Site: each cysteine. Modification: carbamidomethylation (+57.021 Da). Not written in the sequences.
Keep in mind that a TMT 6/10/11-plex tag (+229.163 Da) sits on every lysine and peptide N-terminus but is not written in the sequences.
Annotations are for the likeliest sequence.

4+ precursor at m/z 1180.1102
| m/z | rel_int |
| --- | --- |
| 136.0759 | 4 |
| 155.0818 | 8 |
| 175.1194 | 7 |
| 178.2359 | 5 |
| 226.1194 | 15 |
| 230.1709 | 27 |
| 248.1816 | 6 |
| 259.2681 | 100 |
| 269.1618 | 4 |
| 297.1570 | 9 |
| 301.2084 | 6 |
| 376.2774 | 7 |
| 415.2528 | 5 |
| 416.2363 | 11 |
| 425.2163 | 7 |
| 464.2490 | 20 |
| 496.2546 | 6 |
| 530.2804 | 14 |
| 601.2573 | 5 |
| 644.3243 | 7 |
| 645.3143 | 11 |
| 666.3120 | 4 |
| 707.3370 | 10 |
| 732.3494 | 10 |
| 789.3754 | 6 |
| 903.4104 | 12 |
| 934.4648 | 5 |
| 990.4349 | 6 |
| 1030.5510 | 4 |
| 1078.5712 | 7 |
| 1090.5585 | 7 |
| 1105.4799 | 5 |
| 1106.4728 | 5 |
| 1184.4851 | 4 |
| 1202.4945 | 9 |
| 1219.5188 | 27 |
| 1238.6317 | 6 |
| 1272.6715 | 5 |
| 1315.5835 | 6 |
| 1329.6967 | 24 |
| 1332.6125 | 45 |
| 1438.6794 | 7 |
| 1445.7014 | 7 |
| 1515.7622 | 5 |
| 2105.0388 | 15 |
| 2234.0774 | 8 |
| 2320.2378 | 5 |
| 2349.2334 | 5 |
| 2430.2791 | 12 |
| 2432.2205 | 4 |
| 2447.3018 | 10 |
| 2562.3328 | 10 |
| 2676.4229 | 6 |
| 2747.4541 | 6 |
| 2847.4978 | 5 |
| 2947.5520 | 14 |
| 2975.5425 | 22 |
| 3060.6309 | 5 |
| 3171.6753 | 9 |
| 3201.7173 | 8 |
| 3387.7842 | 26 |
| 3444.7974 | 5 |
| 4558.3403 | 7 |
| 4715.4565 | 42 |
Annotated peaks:
- immonium Y, 136.08
- y1, 175.12
- whole tag, 230.17
- b24^3+, 1030.55
- y12, 1272.67
- y13, 1329.70
- b10, 1438.68
- y15, 1515.76
- b22, 2847.50
First choice: SNQGTCYNQRPIVSVGDEVVKGEILADGPSMELGELALGR, toss-up

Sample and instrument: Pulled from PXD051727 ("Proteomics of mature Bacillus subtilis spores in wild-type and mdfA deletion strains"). Organism: Bacillus subtilis PY79. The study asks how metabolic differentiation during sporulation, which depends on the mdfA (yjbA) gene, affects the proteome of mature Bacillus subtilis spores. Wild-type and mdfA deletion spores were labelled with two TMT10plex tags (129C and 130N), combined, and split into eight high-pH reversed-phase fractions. The sample: strain: PY79; material: mature spores; extract: high pH reversed-phase peptide fraction; fraction: 4. The enzyme used for digestion was trypsin. Mass spectrometer used: Orbitrap Fusion.